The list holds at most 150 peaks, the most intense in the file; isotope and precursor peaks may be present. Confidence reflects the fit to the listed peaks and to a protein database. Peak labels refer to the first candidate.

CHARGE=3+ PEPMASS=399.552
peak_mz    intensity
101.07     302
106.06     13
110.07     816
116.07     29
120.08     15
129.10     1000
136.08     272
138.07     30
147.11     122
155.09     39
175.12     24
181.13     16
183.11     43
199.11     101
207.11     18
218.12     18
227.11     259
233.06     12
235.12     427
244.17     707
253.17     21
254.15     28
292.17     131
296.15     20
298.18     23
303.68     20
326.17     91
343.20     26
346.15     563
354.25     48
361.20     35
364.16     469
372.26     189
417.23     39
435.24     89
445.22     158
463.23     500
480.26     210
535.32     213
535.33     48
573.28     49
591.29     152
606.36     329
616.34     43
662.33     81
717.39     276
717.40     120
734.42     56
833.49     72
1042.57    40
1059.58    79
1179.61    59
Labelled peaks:
m/z 147.11: y1
m/z 244.17: y2
m/z 372.26: y3
m/z 535.32: y4
m/z 606.36: y5
m/z 303.68: y5²⁺
m/z 734.42: y6
m/z 833.49: y7
m/z 1059.58: y9
m/z 235.12: b2
m/z 364.16: b3
m/z 463.23: b4
m/z 591.29: b5
m/z 296.15: b5²⁺
m/z 662.33: b6
m/z 354.25: y3-H2O
m/z 717.39: y6-NH3
m/z 1042.57: y9-NH3
m/z 346.15: b3-H2O
m/z 445.22: b4-H2O
m/z 573.28: b5-H2O
m/z 435.24: a4
m/z 292.17: internal-YK
m/z 326.17: internal-PEV
m/z 110.07: immonium H
m/z 136.08: immonium Y
Candidates:
1. HPEVQAYKPK (prob. 99%)
Share of listed intensity explained: 70%
Bond coverage: 9 of 9
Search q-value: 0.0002

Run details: Digest: trypsin.